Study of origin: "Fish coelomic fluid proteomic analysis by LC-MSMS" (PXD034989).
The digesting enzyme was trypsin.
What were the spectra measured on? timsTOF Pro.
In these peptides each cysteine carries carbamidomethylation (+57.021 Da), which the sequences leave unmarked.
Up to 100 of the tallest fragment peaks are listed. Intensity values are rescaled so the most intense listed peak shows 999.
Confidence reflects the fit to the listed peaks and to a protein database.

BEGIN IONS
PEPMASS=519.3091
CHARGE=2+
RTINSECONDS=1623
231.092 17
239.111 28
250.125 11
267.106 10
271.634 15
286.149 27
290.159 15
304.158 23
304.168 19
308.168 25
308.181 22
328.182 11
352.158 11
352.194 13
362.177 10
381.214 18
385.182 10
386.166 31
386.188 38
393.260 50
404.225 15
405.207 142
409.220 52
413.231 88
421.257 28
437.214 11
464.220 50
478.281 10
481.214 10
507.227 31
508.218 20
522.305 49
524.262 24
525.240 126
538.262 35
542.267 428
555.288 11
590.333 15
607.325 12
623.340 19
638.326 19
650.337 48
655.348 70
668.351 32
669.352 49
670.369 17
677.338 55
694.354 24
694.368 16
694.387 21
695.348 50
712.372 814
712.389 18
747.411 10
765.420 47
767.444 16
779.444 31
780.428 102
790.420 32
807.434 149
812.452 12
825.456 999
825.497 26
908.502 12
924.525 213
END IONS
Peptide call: IVLGIHTER
Conf.: 0.99
Not ruled out: none found
Calculated mass: 1036.6029 Da; Intensity explained: 72%; Bonds covered: 7 of 8; Precursor neutral mass: 1036.604 Da; Order not fixed by the main ion series: E8-R9
Ions assigned: 239.111 = internal-HT; 271.634 = y4++; 286.149 = y2-H2O; 304.158 = y2; 328.182 = y5++; 352.194 = internal-IHT; 404.225 = y7-H2O++; 405.207 = y3; 409.220 = internal-GIHT; 413.231 = y7++; 421.257 = internal-LGIH; 524.262 = y4-H2O; 525.240 = y4-NH3; 542.267 = y4; 638.326 = y5-NH3; 655.348 = y5; 694.368 = y6-H2O; 695.348 = y6-NH3; 712.372 = y6; 825.456 = y7; 924.525 = y8